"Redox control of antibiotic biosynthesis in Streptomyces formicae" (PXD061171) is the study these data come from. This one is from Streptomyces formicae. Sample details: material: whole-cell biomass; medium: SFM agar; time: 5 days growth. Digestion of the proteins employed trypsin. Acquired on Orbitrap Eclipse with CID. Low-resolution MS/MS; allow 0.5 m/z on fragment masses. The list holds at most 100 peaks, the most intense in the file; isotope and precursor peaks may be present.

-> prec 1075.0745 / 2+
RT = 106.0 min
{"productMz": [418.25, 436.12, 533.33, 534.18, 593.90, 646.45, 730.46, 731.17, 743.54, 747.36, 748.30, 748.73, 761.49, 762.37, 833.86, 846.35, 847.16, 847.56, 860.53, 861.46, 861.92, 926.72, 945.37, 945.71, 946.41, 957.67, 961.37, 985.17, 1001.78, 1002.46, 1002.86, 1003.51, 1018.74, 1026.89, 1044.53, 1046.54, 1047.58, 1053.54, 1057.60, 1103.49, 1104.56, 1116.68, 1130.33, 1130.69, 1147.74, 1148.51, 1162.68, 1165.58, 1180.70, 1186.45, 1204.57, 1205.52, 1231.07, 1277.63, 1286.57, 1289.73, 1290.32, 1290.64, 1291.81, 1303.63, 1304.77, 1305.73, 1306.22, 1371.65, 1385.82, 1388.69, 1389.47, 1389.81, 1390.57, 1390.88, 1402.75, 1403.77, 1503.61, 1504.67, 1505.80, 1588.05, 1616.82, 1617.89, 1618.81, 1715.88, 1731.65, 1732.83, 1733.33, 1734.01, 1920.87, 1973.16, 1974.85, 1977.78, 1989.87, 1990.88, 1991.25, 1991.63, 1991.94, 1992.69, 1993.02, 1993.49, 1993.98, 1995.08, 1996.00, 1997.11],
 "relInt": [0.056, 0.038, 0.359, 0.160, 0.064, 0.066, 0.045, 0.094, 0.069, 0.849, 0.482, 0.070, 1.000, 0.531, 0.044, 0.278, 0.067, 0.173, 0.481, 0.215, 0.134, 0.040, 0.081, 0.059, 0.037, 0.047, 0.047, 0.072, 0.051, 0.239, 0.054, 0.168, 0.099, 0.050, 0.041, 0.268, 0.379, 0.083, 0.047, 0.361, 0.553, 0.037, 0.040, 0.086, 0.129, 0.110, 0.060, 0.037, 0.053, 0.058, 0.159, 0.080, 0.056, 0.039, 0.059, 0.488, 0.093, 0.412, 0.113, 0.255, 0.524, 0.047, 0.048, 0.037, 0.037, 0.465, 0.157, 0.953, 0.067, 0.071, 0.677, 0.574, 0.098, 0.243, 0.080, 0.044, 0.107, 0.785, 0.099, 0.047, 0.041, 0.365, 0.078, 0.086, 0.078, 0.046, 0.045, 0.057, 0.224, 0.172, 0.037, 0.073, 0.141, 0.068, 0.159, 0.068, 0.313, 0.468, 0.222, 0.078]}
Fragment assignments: [(747.36, "y6"), (846.35, "y7 +V"), (945.37, "y8 +V"), (1002.46, "y9 +G"), (1103.49, "y10 +T"), (1289.73, "y11 +W"), (1388.69, "y12 +V"), (1503.61, "y13 +D"), (1616.82, "y14 +L"), (418.25, "b1 +[TMTpro]-L"), (533.33, "b2 +D"), (646.45, "b3 +L"), (761.49, "b4 +D"), (860.53, "b5 +V"), (1046.54, "b6 +W"), (1147.74, "b7 +T"), (1204.57, "b8 +G"), (1303.63, "b9 +V"), (1402.75, "b10 +V"), (1371.65, "y12-NH3"), (534.18, "b2 iso1"), (748.30, "y6 iso1"), (762.37, "b4 iso1"), (847.16, "y7 iso1"), (861.46, "b5 iso1"), (1205.52, "b8 iso1"), (1403.77, "b10 iso1")]
Proposed sequence: [TMTpro]-LDLDVWTGVVPSWMAR
Confidence: very high, 99%
Elemental formula: C93[13C]7H154N22[15N]2O26S | Precursor error: -0.8 ppm | Matched intensity: 47% | Bond coverage: 10 of 15 | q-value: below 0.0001 | Protein's organism: Streptomyces formicae